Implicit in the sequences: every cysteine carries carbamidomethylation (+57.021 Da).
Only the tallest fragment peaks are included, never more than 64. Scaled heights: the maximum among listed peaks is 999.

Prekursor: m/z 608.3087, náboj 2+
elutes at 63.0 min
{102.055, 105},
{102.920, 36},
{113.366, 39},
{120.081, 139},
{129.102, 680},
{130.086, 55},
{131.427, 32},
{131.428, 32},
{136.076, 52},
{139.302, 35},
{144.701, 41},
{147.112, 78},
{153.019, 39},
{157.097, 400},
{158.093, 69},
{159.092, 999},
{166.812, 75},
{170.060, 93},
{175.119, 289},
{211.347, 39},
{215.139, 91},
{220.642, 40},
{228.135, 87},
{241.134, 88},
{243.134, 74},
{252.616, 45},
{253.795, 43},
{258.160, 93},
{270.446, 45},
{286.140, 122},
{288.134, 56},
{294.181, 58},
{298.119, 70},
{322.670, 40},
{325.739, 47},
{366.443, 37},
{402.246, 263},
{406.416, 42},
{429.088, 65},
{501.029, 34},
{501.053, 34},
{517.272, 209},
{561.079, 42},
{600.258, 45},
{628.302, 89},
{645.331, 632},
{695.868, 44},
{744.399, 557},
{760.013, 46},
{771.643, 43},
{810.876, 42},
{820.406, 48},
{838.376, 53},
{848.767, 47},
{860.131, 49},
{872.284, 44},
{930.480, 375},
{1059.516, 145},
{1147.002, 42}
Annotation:
175.119,y1 +R
402.246,y3 +NI
517.272,y4 +D
645.331,y5 +Q
744.399,y6 +V
930.480,y7 +W
1059.516,y8 +E
157.097,b1 +[+43.0058]-L
286.140,b2 +E
158.093,y1-NH3
628.302,y5-NH3
129.102,a1
228.135,int(VQ)
102.055,immonium E
159.092,immonium W
Best match: [+43.0058]-LEWVQDNIR
How sure: 0.99
Modifications: carbamylation on the N-terminus; Chemical formula: C53H82N16O17; Precursor error: -1.3 ppm; Explained intensity: 68%; Bonds covered: 7 of 8; Protein: Pre-mRNA-processing factor 6 (PRPF6, O94906); Protein positions: 684-692; Species: Homo sapiens

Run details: Organism of origin: Homo sapiens. Recorded for this sample: clinical group: histologically normal; time: adult; material: CD4+ T cells; extract: basic reversed-phase peptide fractionation; method: basic reversed-phase fractionation, LTQ Orbitrap Velos; fraction: 09. Enzymatic digestion was performed using trypsin. The peptide ions were fragmented by HCD.